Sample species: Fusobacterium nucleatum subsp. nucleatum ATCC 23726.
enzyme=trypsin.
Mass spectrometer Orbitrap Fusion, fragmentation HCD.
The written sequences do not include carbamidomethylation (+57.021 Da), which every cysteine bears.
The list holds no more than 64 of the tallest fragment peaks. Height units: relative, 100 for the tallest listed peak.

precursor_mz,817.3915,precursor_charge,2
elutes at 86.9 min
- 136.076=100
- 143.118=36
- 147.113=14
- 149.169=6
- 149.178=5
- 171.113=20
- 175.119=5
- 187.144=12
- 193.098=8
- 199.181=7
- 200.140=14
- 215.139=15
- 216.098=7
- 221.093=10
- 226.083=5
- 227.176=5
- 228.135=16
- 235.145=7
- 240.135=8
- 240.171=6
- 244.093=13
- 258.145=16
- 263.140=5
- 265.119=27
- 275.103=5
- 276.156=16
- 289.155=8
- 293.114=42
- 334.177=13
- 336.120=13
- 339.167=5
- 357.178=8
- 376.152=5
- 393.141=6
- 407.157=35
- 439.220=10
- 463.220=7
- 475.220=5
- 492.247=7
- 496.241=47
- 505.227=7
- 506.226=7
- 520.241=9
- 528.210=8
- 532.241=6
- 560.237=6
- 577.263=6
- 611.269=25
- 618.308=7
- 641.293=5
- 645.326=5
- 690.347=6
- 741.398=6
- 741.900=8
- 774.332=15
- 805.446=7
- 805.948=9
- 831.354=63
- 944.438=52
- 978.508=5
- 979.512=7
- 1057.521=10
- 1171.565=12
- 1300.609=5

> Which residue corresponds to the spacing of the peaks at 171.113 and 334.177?
Gap 163.064: tyrosine (Y), residue mass 163.063.

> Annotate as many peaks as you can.
147.113 → y1+
276.156 → y2+
439.220 → y3+
496.241 → y4+
611.269 → y5+
774.332 → y6+
831.354 → y7+
944.438 → y8+
1057.521 → y9+
1171.565 → y10+
1300.609 → y11+
171.113 → b2+
334.177 → b3+
463.220 → b4+
577.263 → b5+
690.347 → b6+
258.145 → y2-H2O+
560.237 → b5-NH3+
143.118 → a2+
193.098 → int GY-CO
199.181 → int IL-CO
200.140 → int NI-CO
216.098 → int EN-CO
221.093 → int GY
226.083 → int EN-H2O
227.176 → int IL
228.135 → int NI
235.145 → int VY-CO
244.093 → int EN
263.140 → int VY
265.119 → int YE-CO
275.103 → int YE-H2O
293.114 → int YE
336.120 → int GYD
339.167 → int ENI-H2O
357.178 → int ENI
393.141 → int GYDG
407.157 → int YEN
506.226 → int VYEN
520.241 → int YENI
136.076 → immonium Y

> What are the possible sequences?
AVYENILGYDGYEK
Confidence: high
Also possible: nothing close